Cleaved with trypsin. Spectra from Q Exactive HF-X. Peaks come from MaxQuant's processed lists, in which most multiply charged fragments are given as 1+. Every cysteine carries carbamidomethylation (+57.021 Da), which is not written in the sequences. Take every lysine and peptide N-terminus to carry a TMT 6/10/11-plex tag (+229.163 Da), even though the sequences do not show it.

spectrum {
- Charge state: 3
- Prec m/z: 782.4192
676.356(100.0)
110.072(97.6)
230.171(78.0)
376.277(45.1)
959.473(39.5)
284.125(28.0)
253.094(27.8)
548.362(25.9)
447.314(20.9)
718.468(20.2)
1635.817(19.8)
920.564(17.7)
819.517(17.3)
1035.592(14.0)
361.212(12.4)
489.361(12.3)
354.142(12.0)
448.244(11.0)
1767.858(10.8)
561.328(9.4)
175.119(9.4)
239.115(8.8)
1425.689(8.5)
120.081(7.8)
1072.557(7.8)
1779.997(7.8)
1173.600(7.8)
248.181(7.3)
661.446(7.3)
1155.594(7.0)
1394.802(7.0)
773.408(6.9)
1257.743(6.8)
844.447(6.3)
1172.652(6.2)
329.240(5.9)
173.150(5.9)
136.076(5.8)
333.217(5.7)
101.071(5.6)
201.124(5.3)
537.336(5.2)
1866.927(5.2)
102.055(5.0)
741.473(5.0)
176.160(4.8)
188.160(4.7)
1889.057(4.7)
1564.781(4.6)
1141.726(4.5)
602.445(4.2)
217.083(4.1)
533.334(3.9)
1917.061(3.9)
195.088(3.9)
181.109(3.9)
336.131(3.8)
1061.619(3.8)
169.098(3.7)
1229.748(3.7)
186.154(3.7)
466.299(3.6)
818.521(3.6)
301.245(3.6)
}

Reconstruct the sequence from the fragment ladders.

With m/z 782.4192 and charge 3+, the precursor has a neutral mass of 2344.236 Da.

y series, read from the C-terminus, starting from water plus a proton (19.018):
y1 376.277: +357.259 = K(+229.16)
y2 447.314: +71.037 = A
y3 548.362: +101.048 = T
y4 661.446: +113.084 = L/I
y5 718.468: +57.022 = G
y6 819.517: +101.049 = T
y7 920.564: +101.047 = T
y8 1035.592: +115.028 = D
y9 1172.652: +137.060 = H
From the end of the y ladder to the whole peptide (MH+): 1172.59 = a stretch of undetermined residues

Stepping through the b ions from the N-terminus, beginning from a proton (1.007):
b1 361.212: +360.205 = M with the terminal +229.16
b2 448.244: +87.032 = S
b3 561.328: +113.084 = L/I
b4 676.356: +115.028 = D
b5 773.408: +97.052 = P
b6 844.447: +71.039 = A
b7 959.473: +115.026 = D
b8 1072.557: +113.084 = L/I
b9 1173.600: +101.043 = T
b11 1425.689: +252.089 = maybe D + H; order not shown

With a calculated mass of 2344.235 Da, MSLDPADLTHDTTGLTAK is the matched peptide. The steps do not tell L from I, so the letters chosen there are not shown by the ladders.

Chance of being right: 0.99
Peak assignments:
ion	m/z
Imm-H	110.072
internal-PA	169.098
internal-SL	201.124
internal-DT	217.083
whole tag	230.171
internal-TH	239.115
internal-HD	253.094
internal-DPA	284.125
a1	333.217
internal-THD-H2O	336.131
internal-THD	354.142
b1	361.212
y1	376.277
y2	447.314
b2	448.244
a3	533.334
y3	548.362
b3	561.328
y4	661.446
b4	676.356
y5	718.468
b5	773.408
y6	819.517
b6	844.447
y7	920.564
b7	959.473
y8	1035.592
b8	1072.557
b9-H2O	1155.594
y9	1172.652
b9	1173.600
b11	1425.689